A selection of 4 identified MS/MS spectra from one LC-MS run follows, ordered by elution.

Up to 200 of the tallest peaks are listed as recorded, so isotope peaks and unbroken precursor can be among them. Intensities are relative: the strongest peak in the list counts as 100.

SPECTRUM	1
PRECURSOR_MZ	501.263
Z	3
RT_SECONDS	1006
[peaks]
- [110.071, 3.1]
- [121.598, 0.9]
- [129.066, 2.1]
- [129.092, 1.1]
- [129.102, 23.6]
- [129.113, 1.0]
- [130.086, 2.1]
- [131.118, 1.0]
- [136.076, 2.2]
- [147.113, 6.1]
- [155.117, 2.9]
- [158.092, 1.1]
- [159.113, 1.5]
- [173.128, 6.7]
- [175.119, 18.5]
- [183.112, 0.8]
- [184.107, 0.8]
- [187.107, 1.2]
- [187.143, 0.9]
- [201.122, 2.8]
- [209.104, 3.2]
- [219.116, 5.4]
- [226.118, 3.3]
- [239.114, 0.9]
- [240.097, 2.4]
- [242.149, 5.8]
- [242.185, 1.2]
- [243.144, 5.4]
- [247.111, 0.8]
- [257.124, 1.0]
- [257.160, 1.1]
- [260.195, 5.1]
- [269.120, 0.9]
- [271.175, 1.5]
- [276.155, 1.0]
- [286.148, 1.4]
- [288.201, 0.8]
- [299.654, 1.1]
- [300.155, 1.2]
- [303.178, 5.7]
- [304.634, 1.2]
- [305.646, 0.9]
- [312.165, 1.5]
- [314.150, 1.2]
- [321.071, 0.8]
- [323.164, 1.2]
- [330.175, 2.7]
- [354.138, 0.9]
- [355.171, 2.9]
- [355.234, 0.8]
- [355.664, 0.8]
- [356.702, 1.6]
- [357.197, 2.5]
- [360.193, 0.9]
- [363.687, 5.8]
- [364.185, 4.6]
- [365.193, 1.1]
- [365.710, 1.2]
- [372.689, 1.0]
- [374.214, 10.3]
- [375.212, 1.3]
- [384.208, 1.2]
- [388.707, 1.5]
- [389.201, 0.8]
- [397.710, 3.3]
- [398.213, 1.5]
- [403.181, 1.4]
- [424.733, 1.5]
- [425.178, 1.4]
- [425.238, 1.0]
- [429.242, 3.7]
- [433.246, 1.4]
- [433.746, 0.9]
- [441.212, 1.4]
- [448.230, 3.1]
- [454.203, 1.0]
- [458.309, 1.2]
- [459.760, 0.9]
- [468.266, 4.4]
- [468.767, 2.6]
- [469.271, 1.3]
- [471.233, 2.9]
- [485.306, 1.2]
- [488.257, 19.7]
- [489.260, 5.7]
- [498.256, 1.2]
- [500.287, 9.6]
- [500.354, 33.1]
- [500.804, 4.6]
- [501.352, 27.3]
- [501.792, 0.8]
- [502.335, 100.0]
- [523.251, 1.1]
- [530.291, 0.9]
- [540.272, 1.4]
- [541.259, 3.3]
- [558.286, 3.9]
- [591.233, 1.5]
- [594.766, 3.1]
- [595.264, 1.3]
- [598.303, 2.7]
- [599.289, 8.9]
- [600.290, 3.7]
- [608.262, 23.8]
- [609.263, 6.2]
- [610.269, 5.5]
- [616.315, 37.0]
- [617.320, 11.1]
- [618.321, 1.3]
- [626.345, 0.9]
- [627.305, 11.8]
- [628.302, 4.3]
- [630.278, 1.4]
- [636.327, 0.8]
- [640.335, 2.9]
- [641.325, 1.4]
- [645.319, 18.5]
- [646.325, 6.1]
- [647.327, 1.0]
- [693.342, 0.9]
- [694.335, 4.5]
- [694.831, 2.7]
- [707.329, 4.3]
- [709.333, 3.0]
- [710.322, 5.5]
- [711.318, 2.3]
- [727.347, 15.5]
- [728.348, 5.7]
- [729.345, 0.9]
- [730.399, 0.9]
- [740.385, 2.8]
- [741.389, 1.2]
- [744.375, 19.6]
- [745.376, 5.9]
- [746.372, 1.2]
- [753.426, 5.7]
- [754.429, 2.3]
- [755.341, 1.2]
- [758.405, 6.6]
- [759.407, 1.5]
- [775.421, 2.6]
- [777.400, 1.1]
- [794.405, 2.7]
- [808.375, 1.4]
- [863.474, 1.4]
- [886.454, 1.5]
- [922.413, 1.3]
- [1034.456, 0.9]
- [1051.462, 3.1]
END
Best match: NKSVESLQQNAQR
Confidence in the match: confident
From protein: 60S ribosomal protein L13 (100116342, K7IV97); Stretches of unproven order: N1-K2
Assigned peaks: 616.315 -> y5, 488.257 -> y4, 744.375 -> y6, 645.319 -> b6, 175.119 -> y1, 727.347 -> y6-NH3, 627.305 -> b6-H2O, 617.320 -> a6, 374.214 -> y3, 599.289 -> y5-NH3, 173.128 -> internal-SL-CO, 758.405 -> b7, 646.325 -> b6 isotope, 745.376 -> y6 isotope, 242.149 -> internal-LQ, 489.260 -> y4 isotope, 728.348 -> y6-NH3 isotope, 303.178 -> y2, 243.144 -> b2, 558.286 -> b5, 429.242 -> b4, 600.290 -> y5-NH3 isotope, 226.118 -> b2-NH3, 541.259 -> b5-NH3, 471.233 -> y4-NH3, 740.385 -> b7-H2O, 201.122 -> internal-SL, 330.175 -> b3, 886.454 -> b8, 312.165 -> b3-H2O, 759.407 -> b7 isotope, 159.113 -> internal-SV-CO, 403.181 -> internal-SVES, 286.148 -> y2-NH3, 540.272 -> b5-H2O, 618.321 -> a6 isotope, 187.107 -> internal-SV, 323.164 -> b6^2+, 741.389 -> b7-H2O isotope, 158.092 -> y1-NH3, 372.689 -> y6^2+, 647.327 -> b6 2nd isotope, 257.124 -> internal-QQ, 129.113 -> immonium R, 729.345 -> y6-NH3 2nd isotope, 530.291 -> a5, 183.112 -> internal-SL-H2O

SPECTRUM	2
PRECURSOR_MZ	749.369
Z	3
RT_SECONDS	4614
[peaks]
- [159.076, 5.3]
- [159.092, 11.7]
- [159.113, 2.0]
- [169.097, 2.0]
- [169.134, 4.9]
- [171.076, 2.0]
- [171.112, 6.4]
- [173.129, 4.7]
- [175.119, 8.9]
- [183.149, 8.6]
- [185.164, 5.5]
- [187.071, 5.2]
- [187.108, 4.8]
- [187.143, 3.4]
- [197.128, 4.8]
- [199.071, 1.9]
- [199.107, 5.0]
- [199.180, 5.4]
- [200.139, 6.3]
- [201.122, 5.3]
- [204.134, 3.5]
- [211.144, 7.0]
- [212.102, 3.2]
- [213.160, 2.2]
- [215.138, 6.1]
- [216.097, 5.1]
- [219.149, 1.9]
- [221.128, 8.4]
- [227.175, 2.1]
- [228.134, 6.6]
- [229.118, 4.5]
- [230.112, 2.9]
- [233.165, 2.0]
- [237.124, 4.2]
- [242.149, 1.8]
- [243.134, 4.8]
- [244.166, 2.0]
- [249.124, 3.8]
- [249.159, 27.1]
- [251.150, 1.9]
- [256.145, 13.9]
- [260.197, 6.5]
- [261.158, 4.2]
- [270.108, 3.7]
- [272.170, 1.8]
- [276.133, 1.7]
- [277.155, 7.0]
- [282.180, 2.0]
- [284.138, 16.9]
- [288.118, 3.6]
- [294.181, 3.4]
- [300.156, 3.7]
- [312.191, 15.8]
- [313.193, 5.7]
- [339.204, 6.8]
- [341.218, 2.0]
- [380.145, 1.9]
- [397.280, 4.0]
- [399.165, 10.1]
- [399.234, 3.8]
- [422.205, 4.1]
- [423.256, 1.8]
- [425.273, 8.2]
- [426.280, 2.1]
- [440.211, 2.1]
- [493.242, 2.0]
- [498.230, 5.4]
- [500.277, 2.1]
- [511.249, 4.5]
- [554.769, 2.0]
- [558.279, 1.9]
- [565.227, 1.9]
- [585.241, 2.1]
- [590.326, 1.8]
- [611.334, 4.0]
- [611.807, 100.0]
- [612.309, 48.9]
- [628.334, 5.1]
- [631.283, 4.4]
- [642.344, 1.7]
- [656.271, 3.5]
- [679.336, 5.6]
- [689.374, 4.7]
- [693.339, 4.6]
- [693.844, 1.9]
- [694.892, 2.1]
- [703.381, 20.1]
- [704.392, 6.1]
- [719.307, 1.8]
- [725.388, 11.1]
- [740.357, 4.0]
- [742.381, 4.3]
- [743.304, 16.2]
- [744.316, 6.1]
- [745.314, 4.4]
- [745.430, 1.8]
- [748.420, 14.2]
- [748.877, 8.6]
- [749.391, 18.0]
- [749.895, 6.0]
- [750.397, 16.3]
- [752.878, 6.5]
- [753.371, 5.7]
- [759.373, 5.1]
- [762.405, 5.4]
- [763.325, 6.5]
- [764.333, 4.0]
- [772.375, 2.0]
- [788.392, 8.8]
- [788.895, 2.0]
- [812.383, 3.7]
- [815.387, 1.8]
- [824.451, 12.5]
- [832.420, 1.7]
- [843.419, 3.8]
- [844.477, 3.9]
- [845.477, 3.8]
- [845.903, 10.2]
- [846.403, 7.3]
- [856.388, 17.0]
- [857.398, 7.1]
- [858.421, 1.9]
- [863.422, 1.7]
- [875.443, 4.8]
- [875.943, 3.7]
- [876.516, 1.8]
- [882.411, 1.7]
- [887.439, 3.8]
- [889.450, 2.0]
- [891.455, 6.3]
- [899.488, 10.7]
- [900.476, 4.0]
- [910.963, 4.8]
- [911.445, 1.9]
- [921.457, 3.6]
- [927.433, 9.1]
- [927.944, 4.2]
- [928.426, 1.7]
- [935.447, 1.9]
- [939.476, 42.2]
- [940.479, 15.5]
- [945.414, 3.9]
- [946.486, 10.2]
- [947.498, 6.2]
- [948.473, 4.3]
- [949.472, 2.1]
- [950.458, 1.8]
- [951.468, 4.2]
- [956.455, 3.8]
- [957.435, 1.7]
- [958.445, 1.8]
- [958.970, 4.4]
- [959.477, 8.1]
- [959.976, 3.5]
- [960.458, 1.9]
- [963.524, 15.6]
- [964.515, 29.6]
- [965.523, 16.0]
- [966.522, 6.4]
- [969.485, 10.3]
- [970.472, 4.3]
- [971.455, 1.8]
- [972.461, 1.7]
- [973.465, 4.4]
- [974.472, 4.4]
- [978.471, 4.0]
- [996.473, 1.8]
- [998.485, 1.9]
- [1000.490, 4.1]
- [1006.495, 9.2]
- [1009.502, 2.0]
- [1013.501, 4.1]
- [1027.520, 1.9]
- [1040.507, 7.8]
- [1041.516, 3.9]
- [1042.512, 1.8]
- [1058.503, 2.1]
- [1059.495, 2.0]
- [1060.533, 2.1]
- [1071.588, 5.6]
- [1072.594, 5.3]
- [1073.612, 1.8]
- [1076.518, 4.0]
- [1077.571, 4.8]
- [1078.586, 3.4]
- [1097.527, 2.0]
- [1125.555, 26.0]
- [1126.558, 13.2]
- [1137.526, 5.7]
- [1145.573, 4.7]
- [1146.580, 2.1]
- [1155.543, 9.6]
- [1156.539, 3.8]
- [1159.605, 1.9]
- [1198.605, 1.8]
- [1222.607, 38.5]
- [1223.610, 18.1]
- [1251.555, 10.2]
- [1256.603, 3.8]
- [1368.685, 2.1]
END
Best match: QGYSEPTPIQAQGWPIAMSGK
Confidence in the match: probable
From protein: RNA helicase (100119520, A0A7M7QJ42); Stretches of unproven order: Q1-E5, P6-T7, P8-I9, A11-Q12, P15-I16, M18-S19, G20-K21
Assigned peaks: 703.381 -> y7, 159.092 -> immonium W, 946.486 -> y9, 1155.543 -> b11-NH3, 763.325 -> b7, 187.108 -> y2-NH3, 1145.573 -> y11, 973.465 -> b9, 974.472 -> b9 isotope, 742.381 -> y14^2+, 422.205 -> y4, 764.333 -> b7 isotope, 1256.603 -> y12-NH3, 1156.539 -> b11-NH3 isotope, 956.455 -> b9-NH3, 204.134 -> y2, 1146.580 -> y11 isotope, 1368.685 -> y13-H2O, 889.450 -> y8, 493.242 -> y5, 565.227 -> b5, 832.420 -> y16-H2O^2+
Looks chimeric with: LYPWDVNSTYIK [z=2] - 260.197 -> y2, 277.155 -> b2, 824.451 -> y7, 939.476 -> y8, 1125.555 -> y9, 1222.607 -> y10

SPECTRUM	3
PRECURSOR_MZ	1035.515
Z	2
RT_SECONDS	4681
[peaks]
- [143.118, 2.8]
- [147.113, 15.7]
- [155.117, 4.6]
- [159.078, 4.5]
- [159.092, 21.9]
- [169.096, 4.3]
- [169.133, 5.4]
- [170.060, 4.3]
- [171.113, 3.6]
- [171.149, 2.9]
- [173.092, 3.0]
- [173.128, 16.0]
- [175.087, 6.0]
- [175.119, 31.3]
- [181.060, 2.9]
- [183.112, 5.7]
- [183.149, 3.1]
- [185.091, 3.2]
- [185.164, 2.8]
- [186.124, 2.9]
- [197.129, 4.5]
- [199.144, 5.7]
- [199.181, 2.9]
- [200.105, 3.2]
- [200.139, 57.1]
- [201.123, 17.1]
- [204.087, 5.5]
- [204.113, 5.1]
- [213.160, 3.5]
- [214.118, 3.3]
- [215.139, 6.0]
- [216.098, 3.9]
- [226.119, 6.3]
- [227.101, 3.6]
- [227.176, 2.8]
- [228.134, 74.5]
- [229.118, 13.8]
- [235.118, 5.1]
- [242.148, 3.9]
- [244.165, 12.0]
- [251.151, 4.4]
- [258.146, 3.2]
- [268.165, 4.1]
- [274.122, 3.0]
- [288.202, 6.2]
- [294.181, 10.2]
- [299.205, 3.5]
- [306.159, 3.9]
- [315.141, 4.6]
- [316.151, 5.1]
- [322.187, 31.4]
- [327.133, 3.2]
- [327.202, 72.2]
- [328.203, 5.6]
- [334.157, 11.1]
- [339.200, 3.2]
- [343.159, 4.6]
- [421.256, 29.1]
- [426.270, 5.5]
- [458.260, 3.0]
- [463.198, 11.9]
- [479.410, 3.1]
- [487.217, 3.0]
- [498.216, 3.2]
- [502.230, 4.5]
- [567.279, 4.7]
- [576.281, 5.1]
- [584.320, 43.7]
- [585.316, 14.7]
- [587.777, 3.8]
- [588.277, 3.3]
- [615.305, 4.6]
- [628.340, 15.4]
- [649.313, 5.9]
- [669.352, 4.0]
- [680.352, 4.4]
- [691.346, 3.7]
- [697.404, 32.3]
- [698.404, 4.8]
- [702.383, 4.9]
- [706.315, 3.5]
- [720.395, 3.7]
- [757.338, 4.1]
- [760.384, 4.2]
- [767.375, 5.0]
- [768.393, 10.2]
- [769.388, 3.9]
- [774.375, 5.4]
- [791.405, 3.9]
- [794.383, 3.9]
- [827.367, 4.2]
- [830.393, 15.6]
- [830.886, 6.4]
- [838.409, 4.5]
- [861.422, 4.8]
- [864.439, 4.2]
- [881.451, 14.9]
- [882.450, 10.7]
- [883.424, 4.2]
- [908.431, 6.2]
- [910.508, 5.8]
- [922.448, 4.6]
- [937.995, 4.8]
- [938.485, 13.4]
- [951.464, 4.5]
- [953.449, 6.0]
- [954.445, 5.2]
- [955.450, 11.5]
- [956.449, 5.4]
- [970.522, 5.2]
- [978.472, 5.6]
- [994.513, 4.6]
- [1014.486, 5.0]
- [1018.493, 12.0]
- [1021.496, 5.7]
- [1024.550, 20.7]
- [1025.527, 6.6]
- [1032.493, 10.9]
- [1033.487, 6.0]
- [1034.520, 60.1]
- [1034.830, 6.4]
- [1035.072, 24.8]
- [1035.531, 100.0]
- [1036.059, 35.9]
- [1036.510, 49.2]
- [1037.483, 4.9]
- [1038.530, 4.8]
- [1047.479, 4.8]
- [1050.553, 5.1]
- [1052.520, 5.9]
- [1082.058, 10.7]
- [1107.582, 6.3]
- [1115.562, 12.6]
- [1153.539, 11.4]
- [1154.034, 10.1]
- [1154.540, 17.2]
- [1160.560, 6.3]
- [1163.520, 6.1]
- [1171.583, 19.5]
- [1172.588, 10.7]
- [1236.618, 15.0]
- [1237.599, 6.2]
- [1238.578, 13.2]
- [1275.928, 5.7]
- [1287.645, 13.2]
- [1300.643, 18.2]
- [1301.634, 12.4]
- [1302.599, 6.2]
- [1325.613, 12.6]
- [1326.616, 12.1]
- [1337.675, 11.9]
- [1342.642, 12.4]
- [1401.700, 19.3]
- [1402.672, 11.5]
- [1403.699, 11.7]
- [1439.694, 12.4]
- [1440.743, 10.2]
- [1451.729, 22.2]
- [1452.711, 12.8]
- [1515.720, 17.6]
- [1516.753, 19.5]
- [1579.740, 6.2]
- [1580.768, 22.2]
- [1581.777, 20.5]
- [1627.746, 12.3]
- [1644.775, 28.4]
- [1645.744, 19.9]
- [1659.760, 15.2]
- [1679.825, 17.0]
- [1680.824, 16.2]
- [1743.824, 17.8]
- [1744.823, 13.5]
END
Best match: NIVVENTEM(ox)NNVIYVFR
Confidence in the match: probable
Stretches of unproven order: N1-I2, N11-V12
Assigned peaks: 228.134 -> b2, 327.202 -> b3, 200.139 -> a2, 584.320 -> y4, 697.404 -> y5, 322.187 -> y2, 175.119 -> y1, 421.256 -> y3, 1644.775 -> y13, 1580.768 -> y13-CH4SO, 1451.729 -> y12-CH4SO, 1024.550 -> y8, 1581.777 -> y13-CH4SO isotope, 1171.583 -> y9, 1401.700 -> y11, 1300.643 -> y10, 1743.824 -> y14, 1515.720 -> y12, 201.123 -> internal-VE-CO, 881.451 -> b8-H2O, 229.118 -> internal-VE, 1744.823 -> y14 isotope, 1627.746 -> y13-NH3, 1172.588 -> y9 isotope, 882.450 -> b8-H2O isotope, 910.508 -> y7, 199.144 -> internal-VV, 328.203 -> b3 isotope, 426.270 -> b4, 698.404 -> y5 isotope, 343.159 -> internal-VEN, 669.352 -> b6, 216.098 -> internal-NT, 299.205 -> a3, 213.160 -> internal-IV, 214.118 -> internal-NV, 171.149 -> internal-VV-CO, 186.124 -> internal-NV-CO, 185.164 -> internal-IV-CO

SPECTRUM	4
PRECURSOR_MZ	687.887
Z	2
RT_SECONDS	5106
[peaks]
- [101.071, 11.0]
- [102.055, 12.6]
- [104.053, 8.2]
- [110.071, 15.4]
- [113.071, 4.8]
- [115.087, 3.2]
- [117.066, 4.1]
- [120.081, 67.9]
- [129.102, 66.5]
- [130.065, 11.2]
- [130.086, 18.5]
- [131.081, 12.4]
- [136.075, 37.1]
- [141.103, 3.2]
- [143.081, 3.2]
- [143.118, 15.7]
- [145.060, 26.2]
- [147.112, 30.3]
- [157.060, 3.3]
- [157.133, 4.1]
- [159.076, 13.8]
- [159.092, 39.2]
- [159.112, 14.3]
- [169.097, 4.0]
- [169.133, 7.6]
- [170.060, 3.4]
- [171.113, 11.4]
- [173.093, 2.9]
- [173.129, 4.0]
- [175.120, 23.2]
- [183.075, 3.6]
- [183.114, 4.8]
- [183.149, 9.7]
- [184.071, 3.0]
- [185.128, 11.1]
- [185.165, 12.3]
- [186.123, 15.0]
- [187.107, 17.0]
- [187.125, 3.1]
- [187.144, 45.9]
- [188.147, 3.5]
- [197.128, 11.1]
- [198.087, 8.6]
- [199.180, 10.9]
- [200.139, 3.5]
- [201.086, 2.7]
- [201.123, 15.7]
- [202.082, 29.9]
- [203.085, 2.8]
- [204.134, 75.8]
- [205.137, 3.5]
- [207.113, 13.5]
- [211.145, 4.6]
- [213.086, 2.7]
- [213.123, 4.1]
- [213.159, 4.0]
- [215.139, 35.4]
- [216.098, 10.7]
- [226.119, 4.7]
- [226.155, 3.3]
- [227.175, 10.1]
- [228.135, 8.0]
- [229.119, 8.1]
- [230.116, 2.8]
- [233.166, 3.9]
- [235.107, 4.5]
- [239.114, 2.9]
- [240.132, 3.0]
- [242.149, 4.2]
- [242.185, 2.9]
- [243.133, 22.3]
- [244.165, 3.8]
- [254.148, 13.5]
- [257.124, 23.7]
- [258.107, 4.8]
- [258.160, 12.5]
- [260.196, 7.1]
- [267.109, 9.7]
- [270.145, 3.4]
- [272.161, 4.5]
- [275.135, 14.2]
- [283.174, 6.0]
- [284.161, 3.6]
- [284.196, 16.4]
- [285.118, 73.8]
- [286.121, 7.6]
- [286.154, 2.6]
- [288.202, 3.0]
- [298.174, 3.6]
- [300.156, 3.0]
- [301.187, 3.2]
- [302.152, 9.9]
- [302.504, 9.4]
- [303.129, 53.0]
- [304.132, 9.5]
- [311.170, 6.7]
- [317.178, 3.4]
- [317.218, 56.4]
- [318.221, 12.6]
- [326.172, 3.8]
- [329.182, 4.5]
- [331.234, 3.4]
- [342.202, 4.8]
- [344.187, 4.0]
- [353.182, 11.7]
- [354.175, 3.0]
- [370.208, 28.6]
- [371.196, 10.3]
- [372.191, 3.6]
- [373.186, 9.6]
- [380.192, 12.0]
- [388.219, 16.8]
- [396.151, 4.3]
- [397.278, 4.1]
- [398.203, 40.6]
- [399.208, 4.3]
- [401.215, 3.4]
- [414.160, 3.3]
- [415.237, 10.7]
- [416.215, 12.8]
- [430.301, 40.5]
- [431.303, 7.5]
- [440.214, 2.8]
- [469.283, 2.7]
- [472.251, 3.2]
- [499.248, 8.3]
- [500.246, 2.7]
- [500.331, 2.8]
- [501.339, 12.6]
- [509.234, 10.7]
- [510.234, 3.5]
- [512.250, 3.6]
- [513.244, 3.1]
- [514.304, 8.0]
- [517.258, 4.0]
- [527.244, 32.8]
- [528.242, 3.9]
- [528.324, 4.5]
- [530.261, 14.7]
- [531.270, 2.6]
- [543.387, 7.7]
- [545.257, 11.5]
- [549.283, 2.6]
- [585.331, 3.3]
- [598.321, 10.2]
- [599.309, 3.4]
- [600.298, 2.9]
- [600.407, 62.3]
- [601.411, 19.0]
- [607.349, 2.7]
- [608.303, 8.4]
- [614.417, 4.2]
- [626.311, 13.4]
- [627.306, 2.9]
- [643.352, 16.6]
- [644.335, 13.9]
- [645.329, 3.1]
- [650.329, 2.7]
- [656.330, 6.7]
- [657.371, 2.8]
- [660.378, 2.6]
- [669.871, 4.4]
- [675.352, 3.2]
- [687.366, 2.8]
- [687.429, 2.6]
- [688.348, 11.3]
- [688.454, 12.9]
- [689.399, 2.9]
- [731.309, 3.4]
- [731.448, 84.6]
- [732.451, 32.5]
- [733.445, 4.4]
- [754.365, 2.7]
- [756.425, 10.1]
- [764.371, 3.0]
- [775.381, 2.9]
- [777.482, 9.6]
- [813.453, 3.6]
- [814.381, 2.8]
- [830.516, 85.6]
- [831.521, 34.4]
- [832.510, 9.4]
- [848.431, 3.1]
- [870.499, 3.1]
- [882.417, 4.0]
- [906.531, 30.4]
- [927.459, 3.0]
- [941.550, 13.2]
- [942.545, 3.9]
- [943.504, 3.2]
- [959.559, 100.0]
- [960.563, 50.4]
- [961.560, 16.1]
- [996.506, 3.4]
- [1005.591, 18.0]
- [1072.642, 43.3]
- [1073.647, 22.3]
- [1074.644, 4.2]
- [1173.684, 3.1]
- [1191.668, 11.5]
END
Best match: SGGTLEVMGLLLGK
Confidence in the match: confident
Stretches of unproven order: S1-G2
Assigned peaks: 959.559 -> y9, 830.516 -> y8, 731.448 -> y7, 204.134 -> y2, 285.118 -> b4-H2O, 129.102 -> y1-H2O, 600.407 -> y6, 317.218 -> y3, 303.129 -> b4, 960.563 -> y9 isotope, 187.144 -> internal-TL-CO, 1072.642 -> y10, 398.203 -> b5-H2O, 430.301 -> y4, 215.139 -> internal-TL, 831.521 -> y8 isotope, 527.244 -> b6-H2O, 732.451 -> y7 isotope, 147.112 -> y1, 202.082 -> b3, 145.060 -> b2, 243.133 -> internal-LE, 1073.647 -> y10 isotope, 601.411 -> y6 isotope, 130.086 -> y1-NH3, 187.107 -> y2-NH3, 388.219 -> a5, 284.196 -> internal-GLL, 961.560 -> y9 2nd isotope, 143.118 -> internal-GL-CO, 201.123 -> internal-EV-CO, 186.123 -> y2-H2O, 275.135 -> a4, 159.076 -> internal-GT, 254.148 -> internal-GTL-H2O, 626.311 -> b7-H2O, 941.550 -> y9-H2O, 416.215 -> b5, 318.221 -> y3 isotope, 102.055 -> immonium E, 131.081 -> internal-GT-CO, 545.257 -> b6, 171.113 -> internal-GL, 197.128 -> internal-TL-H2O, 199.180 -> internal-LL-CO, 415.237 -> internal-MGLL, 216.098 -> internal-GGT, 227.175 -> internal-LL, 302.152 -> internal-MGL, 304.132 -> b4 isotope, 198.087 -> internal-GGT-H2O, 104.053 -> immonium M, 229.119 -> internal-EV, 543.387 -> y5, 286.121 -> b4-H2O isotope, 431.303 -> y4 isotope, 342.202 -> internal-LEV, 272.161 -> internal-GTL, 329.182 -> internal-GGTL, 399.208 -> b5-H2O isotope, 1074.644 -> y10 2nd isotope, 397.278 -> internal-GLLL, 117.066 -> a2, 517.258 -> a6, 205.137 -> y2 isotope, 188.147 -> internal-TL-CO isotope, 187.125 -> y2-H2O isotope, 1173.684 -> y11, 927.459 -> b10-H2O, 184.071 -> b3-H2O, 203.085 -> b3 isotope, 814.381 -> b9-H2O, 607.349 -> y12-NH3^2+

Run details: Taxon: Nasonia vitripennis. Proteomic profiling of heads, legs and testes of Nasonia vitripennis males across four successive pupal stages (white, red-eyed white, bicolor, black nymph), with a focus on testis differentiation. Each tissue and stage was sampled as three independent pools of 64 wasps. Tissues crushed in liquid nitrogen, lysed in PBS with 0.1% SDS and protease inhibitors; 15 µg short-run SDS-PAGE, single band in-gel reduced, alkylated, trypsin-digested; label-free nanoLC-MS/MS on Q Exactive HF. The proteins underwent trypsin digestion. Acquisition was done on Q Exactive HF.